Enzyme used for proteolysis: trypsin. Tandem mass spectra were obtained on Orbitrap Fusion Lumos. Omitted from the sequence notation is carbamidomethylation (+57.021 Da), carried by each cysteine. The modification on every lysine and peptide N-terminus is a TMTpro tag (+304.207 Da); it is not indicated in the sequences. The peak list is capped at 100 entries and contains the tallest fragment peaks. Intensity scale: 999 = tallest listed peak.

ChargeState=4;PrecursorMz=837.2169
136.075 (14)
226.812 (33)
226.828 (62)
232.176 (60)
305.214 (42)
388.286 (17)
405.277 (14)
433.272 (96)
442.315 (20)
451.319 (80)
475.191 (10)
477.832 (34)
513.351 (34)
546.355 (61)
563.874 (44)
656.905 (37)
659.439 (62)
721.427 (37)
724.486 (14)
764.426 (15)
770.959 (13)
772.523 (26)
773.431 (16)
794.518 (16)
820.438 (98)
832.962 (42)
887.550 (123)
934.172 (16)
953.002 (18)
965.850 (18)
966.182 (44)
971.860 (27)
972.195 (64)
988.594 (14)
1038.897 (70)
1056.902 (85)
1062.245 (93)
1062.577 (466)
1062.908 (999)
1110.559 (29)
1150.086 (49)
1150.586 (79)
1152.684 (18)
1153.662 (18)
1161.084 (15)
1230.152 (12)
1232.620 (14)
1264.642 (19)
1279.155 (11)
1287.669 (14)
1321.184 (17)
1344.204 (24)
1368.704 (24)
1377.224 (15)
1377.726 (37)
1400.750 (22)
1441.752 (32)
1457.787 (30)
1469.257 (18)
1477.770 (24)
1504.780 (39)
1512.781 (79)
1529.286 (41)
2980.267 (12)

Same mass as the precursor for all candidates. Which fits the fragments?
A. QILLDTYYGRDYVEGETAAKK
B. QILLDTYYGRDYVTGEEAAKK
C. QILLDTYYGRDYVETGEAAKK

A: QILLDTYYGRDYVEGETAAKK.

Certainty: high
Peak identities: 451.32 y1, 442.32 y2++, 477.83 y3++, 513.35 y4++, 563.87 y5++, 656.91 y7++, 721.43 y8++, 770.96 y9++, 1230.15 y16++, 820.44 y16+++, 1287.67 y17++, 1344.20 y18++, 1400.75 y19++, 934.17 y19+++, 971.86 y20+++, 433.27 b1, 546.36 b2, 659.44 b3, 772.52 b4, 887.55 b5, 988.59 b6, 764.43 b10++, 953.00 b13++, 1110.56 b16++, 1161.08 b17++, 965.85 b20+++, 1279.16 y17-NH3++, 405.28 a1, 832.96 p-NH3++++, 136.08 imm. Y, 305.21 tag ion, 966.18 b20+++ isotope, 972.20 y20+++ isotope